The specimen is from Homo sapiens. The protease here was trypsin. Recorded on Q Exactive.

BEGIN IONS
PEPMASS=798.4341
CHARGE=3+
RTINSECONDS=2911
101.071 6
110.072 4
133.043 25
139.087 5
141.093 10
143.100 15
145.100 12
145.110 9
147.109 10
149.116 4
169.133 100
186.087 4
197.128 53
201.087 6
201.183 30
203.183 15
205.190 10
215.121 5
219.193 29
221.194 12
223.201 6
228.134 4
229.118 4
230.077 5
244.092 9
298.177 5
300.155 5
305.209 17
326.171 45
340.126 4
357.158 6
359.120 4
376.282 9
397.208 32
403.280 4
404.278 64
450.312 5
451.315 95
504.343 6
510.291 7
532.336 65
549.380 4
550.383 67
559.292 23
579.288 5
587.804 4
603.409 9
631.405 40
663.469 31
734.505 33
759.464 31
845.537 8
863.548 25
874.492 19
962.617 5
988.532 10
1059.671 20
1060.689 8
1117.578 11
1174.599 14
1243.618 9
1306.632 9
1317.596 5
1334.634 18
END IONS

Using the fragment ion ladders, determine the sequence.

Precursor neutral mass is 2392.280 Da (m/z 798.4341, charge state 3+).

y series read C-terminus first; origin at water plus a proton (19.018):
y1 451.315: +432.297 = K(+304.21)
y2 550.383: +99.068 = V
y3 663.469: +113.086 = L/I
y4 734.505: +71.036 = A
y5 863.548: +129.043 = E
y6 962.617: +99.069 = V
y7 1059.671: +97.054 = P
Gap from the last y ion to MH+: 1333.62 = unidentified residues

From a start of one proton (1.007), the b ions read from the N-terminal end:
b1 404.278: +403.271 = V with the terminal +304.21
b2 532.336: +128.058 = Q
b3 631.405: +99.069 = V
b4 759.464: +128.059 = Q
b5 874.492: +115.028 = D
b6 988.532: +114.040 = N
b7 1117.578: +129.046 = E
b8 1174.599: +57.021 = G
b9 1334.634: +160.035 = C(+57.02)

Result: (itraq8)-VQVQDNEGC(cam)PVEALVK(itraq8), 2392.288 Da (calculated). The steps do not tell L from I, so the letters chosen there are not shown by the ladders.

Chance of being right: 0.99
What each peak is: 169.13 is PV-CO internal, 451.32 is y1, 550.38 is y2, 532.34 is b2, 404.28 is b1, 197.13 is PV internal, 326.17 is PVE internal, 631.41 is b3, 734.51 is y4, 397.21 is PVEA internal, 663.47 is y3, 759.46 is b4, 863.55 is y5, 133.04 is C(cam) immonium, 1059.67 is y7, 874.49 is b5, 1334.63 is b9, 305.21 is cleaved tag, 1174.60 is b8, 1117.58 is b7, 988.53 is b6, 376.28 is a1, 603.41 is a3, 1306.63 is a9, 244.09 is QD internal, 845.54 is y5-H2O, 510.29 is PVEAL internal, 504.34 is a2, 357.16 is C(cam)PV internal, 201.09 is EA internal, 101.07 is Q immonium, 230.08 is DN internal, 1317.60 is b9-NH3, 962.62 is y6, 300.16 is VEA internal, 229.12 is VE internal, 228.13 is QV internal, 359.12 is DNE internal